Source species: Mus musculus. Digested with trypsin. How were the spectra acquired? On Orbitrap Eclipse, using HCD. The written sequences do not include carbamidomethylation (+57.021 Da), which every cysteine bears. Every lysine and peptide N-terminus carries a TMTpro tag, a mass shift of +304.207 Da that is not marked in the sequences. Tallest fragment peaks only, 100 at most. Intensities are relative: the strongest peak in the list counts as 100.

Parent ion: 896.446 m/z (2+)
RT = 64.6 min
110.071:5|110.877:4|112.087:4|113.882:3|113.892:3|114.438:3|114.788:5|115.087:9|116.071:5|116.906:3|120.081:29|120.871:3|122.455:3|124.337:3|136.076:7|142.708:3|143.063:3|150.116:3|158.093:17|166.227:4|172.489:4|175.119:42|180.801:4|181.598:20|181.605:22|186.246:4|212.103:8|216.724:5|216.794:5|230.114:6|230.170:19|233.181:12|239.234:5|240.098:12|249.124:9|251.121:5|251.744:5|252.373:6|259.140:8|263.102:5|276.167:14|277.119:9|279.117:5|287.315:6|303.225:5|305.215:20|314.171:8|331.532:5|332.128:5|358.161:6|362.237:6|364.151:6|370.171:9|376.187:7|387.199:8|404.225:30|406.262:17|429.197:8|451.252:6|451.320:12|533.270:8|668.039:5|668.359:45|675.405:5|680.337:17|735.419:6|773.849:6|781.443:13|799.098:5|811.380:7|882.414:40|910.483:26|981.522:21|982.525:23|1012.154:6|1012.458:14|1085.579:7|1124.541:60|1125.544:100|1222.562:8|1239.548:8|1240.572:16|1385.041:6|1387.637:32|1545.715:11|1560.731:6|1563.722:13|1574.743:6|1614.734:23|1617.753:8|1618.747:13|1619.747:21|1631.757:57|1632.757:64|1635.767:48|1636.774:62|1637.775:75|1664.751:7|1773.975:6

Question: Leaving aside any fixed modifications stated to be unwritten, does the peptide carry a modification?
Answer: No reportable modification.

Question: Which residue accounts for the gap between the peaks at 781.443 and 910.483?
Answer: The gap comes to 129.040. The residue that fits is glutamate (E), residue mass 129.043.

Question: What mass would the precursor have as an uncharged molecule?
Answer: Applying (m/z − 1.00728) × 2 yields 1790.877 Da.

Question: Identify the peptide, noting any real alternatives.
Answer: TFDLEAMFEQTR (almost certain, 99%)

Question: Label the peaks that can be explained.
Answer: 175.12 y(1), 276.17 y(2), 404.23 y(3), 533.27 y(4), 680.34 y(5), 811.38 y(6), 882.41 y(7), 1124.54 y(9), 406.26 b(1), 668.36 b(3), 781.44 b(4), 910.48 b(5), 981.52 b(6), 158.09 y(1)-NH3, 259.14 y(2)-NH3, 387.20 y(3)-NH3, 314.17 internal LEA, 332.13 internal EAM, 358.16 internal DLE, 376.19 internal FDL, 429.20 internal DLEA, 112.09 imm R-NH3, 120.08 imm F, 305.22 intact tag, 982.53 b(6) isotope